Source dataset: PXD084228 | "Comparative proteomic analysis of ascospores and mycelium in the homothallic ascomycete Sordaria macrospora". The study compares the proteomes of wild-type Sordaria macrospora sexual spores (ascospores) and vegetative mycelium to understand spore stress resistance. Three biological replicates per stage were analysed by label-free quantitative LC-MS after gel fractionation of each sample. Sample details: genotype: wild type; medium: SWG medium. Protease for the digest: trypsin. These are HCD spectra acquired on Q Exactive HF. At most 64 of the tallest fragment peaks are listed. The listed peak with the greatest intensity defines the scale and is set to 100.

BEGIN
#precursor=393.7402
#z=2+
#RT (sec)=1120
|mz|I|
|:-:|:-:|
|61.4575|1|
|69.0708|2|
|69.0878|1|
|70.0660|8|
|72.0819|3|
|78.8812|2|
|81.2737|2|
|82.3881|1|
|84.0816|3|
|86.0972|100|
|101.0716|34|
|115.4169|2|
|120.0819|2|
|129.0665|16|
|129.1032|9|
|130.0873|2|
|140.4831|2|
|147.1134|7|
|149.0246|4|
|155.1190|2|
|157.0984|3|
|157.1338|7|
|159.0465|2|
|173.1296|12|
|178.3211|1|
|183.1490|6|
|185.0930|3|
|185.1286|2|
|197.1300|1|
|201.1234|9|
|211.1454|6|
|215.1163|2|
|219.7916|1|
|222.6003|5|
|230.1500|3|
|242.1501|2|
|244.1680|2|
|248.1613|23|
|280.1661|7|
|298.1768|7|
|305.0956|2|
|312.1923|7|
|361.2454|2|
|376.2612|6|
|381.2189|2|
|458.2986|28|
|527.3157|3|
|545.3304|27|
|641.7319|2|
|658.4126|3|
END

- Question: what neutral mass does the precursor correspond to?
  The calculation (m/z − 1.00728) × 2 returns 785.466 Da.

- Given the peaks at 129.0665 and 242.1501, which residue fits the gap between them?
  gap=113.0836; residue=leucine or isoleucine (L/I); residue mass=113.0841

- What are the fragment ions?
  y(1) +K	147.11
y(2) +T	248.16
y(3) +L	361.25
y(4) +P	458.30
y(5) +S	545.33
y(6) +I	658.41
b(2) +GA	129.07
b(3) +I	242.15
y(1)-H2O	129.10
y(1)-NH3	130.09
y(2)-H2O	230.15
y(5)-H2O	527.32
a(2)	101.07
SP-CO internal	157.10
AI-CO internal	157.13
IS-CO internal	173.13
PL-CO internal	183.15
SP internal	185.09
AI internal	185.13
IS internal	201.12
PL internal	211.15
ISP-H2O internal	280.17
ISP internal	298.18
PLT internal	312.19
Imm-P	70.07
Imm-K-NH3	84.08
Imm-L/I	86.10

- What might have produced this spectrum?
    GAISPLTK	0.99

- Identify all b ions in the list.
  b2 and b3.

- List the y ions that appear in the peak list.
  y1, y2, y3, y4, y5 and y6.

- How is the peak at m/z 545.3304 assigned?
  At m/z 545.3304: y(5), corresponding to the last 5 residues (SPLTK), charge 1+.

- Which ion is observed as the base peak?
  The peak at m/z 86.0972 is the ion Imm-L/I, which here means the immonium ion of leucine or isoleucine.